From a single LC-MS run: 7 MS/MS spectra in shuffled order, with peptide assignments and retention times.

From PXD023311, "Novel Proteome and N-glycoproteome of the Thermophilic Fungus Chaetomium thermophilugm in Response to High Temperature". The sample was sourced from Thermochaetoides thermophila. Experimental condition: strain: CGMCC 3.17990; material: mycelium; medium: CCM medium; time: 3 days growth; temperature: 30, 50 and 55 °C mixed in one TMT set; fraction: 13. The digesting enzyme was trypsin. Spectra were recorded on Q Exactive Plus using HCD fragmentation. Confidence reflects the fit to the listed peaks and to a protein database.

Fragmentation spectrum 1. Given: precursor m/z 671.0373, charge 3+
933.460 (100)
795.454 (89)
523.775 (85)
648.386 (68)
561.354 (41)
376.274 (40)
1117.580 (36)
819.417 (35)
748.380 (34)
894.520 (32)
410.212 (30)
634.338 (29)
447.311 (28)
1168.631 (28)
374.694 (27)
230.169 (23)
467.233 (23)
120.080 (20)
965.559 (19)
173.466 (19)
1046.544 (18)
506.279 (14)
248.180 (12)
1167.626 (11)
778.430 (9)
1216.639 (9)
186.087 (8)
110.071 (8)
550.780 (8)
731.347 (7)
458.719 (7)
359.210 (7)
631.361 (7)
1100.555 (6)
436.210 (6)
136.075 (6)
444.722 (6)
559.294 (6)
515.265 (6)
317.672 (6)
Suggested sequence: (tmt)-EFQNANLAVFSNAK(tmt)
Certainty: 0.99
Fragment assignments: 120.080 = imm. F, 186.087 = internal-NA, 230.169 = intact tag, 359.210 = b(1), 376.274 = y(1), 447.311 = y(2), 506.279 = b(2), 561.354 = y(3), 631.361 = y(4)-NH3, 634.338 = b(3), 648.386 = y(4), 731.347 = b(4)-NH3, 748.380 = b(4), 778.430 = y(5)-NH3, 795.454 = y(5), 819.417 = b(5), 894.520 = y(6), 933.460 = b(6), 965.559 = y(7), 1046.544 = b(7), 1100.555 = b(8)-NH3, 1117.580 = b(8), 1216.639 = b(9)
RT: 26.5 min

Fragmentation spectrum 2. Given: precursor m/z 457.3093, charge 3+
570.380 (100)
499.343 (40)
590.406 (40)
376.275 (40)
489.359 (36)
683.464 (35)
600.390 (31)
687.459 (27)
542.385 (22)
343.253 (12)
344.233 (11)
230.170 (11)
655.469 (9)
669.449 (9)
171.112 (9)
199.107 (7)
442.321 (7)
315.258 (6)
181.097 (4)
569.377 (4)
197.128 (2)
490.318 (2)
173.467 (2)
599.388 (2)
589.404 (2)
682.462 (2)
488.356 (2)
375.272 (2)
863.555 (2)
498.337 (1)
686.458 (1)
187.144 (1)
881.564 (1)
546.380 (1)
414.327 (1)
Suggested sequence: (tmt)-IVGALPTIK(tmt)
Certainty: 0.99
Fragment assignments: 171.112 = internal-PT-CO, 181.097 = internal-PT-H2O, 199.107 = internal-PT, 230.170 = intact tag, 315.258 = a(1), 343.253 = b(1), 344.233 = y(4)++, 376.275 = y(1), 414.327 = a(2), 442.321 = b(2), 489.359 = y(2), 499.343 = b(3), 542.385 = a(4), 570.380 = b(4), 590.406 = y(3), 655.469 = a(5), 669.449 = y(4)-H2O, 683.464 = b(5), 687.459 = y(4), 863.555 = b(7)-H2O, 881.564 = b(7)
RT: 26.7 min

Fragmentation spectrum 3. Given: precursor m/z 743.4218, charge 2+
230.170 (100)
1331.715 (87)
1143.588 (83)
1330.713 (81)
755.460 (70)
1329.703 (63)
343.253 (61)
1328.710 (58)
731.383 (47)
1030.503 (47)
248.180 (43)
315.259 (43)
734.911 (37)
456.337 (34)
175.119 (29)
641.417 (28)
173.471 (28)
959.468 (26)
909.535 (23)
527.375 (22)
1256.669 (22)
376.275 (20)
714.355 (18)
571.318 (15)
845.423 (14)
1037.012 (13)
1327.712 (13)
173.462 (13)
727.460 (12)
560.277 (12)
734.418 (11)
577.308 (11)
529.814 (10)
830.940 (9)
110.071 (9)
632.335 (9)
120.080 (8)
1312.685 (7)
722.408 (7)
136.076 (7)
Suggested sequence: (tmt)-ILANNPGPGFTR
Certainty: 0.99
Fragment assignments: 120.080 = imm. F, 175.119 = y(1), 230.170 = intact tag, 315.259 = a(1), 343.253 = b(1), 456.337 = b(2), 527.375 = b(3), 560.277 = y(5)-NH3, 577.308 = y(5), 641.417 = b(4), 714.355 = y(7)-NH3, 731.383 = y(7), 734.418 = precursor-H2O++, 734.911 = precursor-NH3++, 755.460 = b(5), 845.423 = y(8), 909.535 = b(7), 959.468 = y(9), 1030.503 = y(10), 1143.588 = y(11)
RT: 20.3 min

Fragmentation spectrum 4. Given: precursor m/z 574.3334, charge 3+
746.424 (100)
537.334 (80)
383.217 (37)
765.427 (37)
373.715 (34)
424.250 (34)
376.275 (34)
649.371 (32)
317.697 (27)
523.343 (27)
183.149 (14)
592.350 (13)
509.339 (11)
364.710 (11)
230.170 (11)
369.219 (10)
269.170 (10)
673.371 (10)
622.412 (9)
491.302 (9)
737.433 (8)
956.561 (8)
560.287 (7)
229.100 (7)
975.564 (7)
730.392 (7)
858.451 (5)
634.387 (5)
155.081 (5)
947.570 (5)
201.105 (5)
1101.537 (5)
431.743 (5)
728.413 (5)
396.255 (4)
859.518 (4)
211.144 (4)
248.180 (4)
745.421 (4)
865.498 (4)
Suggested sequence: (tmt)-GHIPMPLPGTDK(tmt)
Certainty: 0.99
Fragment assignments: 155.081 = internal-PG, 183.149 = internal-IP-CO, 201.105 = internal-PM-CO, 211.144 = internal-IP, 229.100 = internal-PM, 230.170 = intact tag, 269.170 = b(3)++, 317.697 = b(4)++, 364.710 = y(5)-H2O++, 373.715 = y(5)++, 376.275 = y(1), 383.217 = b(5)++, 396.255 = a(2), 424.250 = b(2), 431.743 = b(6)++, 491.302 = y(2), 509.339 = a(3), 537.334 = b(3), 592.350 = y(3), 634.387 = b(4), 649.371 = y(4), 728.413 = y(5)-H2O, 737.433 = a(5), 746.424 = y(5), 765.427 = b(5), 947.570 = a(7), 956.561 = y(7), 975.564 = b(7)
Probably co-isolated: (tmt)-NESLGQGGEVFK(tmt), charge 3, m/z 574.98; its peaks: 523.343 = y(2), 560.287 = b(3), 622.412 = y(3), 673.371 = b(4), 730.392 = b(5), 858.451 = b(6), 865.498 = y(6), 1101.537 = b(9)
RT: 19.6 min

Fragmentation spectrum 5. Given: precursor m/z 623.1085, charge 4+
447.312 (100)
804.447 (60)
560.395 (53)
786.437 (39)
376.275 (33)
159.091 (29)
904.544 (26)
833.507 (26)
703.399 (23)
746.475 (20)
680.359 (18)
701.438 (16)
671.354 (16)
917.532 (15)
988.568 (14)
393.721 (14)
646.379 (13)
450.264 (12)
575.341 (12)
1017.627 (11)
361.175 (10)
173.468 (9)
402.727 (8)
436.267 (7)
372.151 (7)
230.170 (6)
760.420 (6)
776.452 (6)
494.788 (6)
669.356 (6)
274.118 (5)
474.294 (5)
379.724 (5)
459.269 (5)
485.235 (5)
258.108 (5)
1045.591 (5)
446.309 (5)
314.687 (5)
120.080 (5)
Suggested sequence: (tmt)-MLTAGTLAGGQELLASWLAK(tmt)
Certainty: 0.99
Fragment assignments: 159.091 = imm. W, 230.170 = intact tag, 258.108 = internal-QE, 274.118 = internal-SW, 372.151 = internal-GGQE, 376.275 = y(1), 447.312 = y(2), 474.294 = b(2), 560.395 = y(3), 575.341 = b(3), 646.379 = b(4), 703.399 = b(5), 746.475 = y(4), 776.452 = a(6), 786.437 = b(6)-H2O, 804.447 = b(6), 833.507 = y(5), 904.544 = y(6), 917.532 = b(7), 988.568 = b(8), 1017.627 = y(7), 1045.591 = b(9)
RT: 36.9 min

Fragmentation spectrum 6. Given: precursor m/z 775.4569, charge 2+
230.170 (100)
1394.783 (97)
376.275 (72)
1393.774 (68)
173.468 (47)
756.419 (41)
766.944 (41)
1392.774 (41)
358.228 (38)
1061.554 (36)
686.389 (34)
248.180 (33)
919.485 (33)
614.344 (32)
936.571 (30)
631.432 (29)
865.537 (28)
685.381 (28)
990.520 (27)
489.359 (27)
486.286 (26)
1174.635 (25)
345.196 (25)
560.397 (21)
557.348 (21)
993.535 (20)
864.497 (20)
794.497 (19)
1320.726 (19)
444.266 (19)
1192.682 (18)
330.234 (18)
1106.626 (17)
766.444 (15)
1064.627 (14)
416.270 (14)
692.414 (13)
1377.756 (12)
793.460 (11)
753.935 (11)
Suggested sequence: (tmt)-QQQAAYAAIK(tmt)
Certainty: 0.99
Fragment assignments: 230.170 = intact tag, 330.234 = a(1), 358.228 = b(1), 376.275 = y(1), 486.286 = b(2), 489.359 = y(2), 560.397 = y(3), 614.344 = b(3), 631.432 = y(4), 685.381 = b(4), 756.419 = b(5), 766.944 = precursor-NH3++, 794.497 = y(5), 865.537 = y(6), 919.485 = b(6), 936.571 = y(7), 990.520 = b(7), 1061.554 = b(8), 1064.627 = y(8), 1174.635 = b(9), 1192.682 = y(9)
RT: 16.1 min

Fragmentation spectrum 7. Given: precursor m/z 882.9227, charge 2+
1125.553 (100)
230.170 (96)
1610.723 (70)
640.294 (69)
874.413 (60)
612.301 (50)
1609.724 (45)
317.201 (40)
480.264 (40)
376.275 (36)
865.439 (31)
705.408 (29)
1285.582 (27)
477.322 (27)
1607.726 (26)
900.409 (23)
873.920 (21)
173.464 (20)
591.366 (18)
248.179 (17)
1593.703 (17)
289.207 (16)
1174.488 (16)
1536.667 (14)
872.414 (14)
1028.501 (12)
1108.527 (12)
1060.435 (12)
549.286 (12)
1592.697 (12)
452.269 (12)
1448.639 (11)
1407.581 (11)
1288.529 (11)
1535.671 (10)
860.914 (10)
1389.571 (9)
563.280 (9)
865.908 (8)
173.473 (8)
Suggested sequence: (tmt)-SYC(cam)PYC(cam)NNTK(tmt)
Certainty: 0.99
Fragment assignments: 230.170 = intact tag, 289.207 = a(1), 317.201 = b(1), 376.275 = y(1), 452.269 = a(2), 477.322 = y(2), 480.264 = b(2), 563.280 = y(7)++, 591.366 = y(3), 612.301 = a(3), 640.294 = b(3), 705.408 = y(4), 865.439 = y(5), 872.414 = a(5), 873.920 = precursor-H2O++, 874.413 = precursor-NH3++, 900.409 = b(5), 1028.501 = y(6), 1060.435 = b(6), 1108.527 = y(7)-NH3, 1125.553 = y(7), 1174.488 = b(7), 1285.582 = y(8), 1288.529 = b(8), 1389.571 = b(9), 1448.639 = y(9)
RT: 14.1 min